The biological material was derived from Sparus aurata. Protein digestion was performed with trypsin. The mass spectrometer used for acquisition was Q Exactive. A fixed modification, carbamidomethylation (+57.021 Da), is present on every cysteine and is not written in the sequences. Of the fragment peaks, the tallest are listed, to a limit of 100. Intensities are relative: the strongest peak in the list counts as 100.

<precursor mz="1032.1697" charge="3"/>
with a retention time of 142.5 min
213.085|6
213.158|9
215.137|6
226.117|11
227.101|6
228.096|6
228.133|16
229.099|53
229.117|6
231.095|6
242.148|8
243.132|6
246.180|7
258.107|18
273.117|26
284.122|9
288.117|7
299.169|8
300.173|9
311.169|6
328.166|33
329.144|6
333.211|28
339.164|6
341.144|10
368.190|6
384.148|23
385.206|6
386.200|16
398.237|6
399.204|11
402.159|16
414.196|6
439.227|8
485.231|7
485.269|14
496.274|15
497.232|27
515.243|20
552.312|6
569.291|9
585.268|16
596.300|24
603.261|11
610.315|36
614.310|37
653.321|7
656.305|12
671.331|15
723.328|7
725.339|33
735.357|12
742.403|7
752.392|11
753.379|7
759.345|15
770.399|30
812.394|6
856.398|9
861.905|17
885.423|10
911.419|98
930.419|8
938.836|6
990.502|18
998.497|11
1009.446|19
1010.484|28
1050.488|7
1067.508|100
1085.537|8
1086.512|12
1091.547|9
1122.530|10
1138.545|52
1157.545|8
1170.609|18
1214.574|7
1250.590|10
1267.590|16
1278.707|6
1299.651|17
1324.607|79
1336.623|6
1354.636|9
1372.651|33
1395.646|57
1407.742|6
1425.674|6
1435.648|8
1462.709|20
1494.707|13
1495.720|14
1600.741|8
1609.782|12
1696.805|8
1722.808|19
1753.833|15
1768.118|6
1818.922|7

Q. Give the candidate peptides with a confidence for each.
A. ESGQLVGVDLSTGEPMVAGEAGVWDNYSVK, strong, 90%

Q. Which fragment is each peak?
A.
- 1067.508: y9
- 911.419: y7
- 1324.607: y12
- 1395.646: y13
- 229.099: int PM
- 1138.545: y10
- 614.310: b6
- 610.315: y5
- 1372.651: b14
- 328.166: int PMV
- 725.339: y6
- 770.399: b8
- 1010.484: y8
- 333.211: y3
- 497.232: b5-H2O
- 273.117: int SGQ
- 596.300: b6-H2O
- 384.148: b4-H2O
- 515.243: b5
- 1722.808: y16
- 258.107: int AGE
- 861.905: y16++
- 585.268: int PMVAGE
- 386.200: int SGQL
- 1267.590: y11
- 402.159: b4
- 228.133: int VAG
- 1753.833: b18-NH3
- 671.331: b7
- 496.274: y4
- 1495.720: y14 M+1
- 1494.707: y14
- 399.204: int PMVA
- 752.392: b8-H2O
- 885.423: b9
- 284.122: int GEP
- 213.158: int LV
- 1354.636: b14-H2O
- 1600.741: b16
- 299.169: int GQL
- 1085.537: b11
- 242.148: int QL
- 246.180: y2
- 753.379: b8-NH3
- 653.321: b7-H2O
- 1050.488: y9-NH3
- 742.403: a8
- 288.117: int TGE
- 385.206: int GVDL
- 329.144: int AGEA
- 227.101: int EP
- 229.117: int DL
- 398.237: int GQLV

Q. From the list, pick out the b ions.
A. b4, b5, b6, b7, b8, b9, b11, b14 and b16.

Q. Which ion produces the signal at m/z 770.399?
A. That peak, m/z 770.399, is b8: the first 8 residues (ESGQLVGV), charge 1+.